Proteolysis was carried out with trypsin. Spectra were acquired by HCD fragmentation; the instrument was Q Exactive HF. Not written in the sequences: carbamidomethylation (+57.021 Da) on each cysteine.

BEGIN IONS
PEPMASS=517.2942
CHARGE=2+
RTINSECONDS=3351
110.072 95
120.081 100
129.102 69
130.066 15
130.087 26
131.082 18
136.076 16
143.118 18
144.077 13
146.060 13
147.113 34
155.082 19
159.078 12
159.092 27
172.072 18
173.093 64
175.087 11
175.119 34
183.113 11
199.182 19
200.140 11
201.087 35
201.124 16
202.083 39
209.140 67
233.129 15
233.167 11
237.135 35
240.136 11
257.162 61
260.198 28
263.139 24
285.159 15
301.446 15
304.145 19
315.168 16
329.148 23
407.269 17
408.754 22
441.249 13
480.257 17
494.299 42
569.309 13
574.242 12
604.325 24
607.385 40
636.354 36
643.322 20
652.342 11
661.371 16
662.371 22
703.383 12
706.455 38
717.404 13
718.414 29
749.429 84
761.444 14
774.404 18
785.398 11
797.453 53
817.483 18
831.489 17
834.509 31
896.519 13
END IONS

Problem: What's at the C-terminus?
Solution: That is lysine (K).

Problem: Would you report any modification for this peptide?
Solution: No modification to report.

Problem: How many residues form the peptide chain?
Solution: It contains 9 residues.

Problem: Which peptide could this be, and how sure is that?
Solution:
  HVSFVGFLK, 0.98

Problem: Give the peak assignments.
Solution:
- F immonium, 120.081
- H immonium, 110.072
- y1-H2O, 129.102
- a2, 209.140
- y7, 797.453
- b2, 237.135
- y1, 147.113
- y2, 260.198
- y1-NH3, 130.087
- b7, 774.404
- y3, 407.269
- y8, 896.519

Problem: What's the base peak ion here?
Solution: For m/z 120.081, the assignment is F immonium: the immonium ion of phenylalanine.

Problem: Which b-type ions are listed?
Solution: b2 and b7.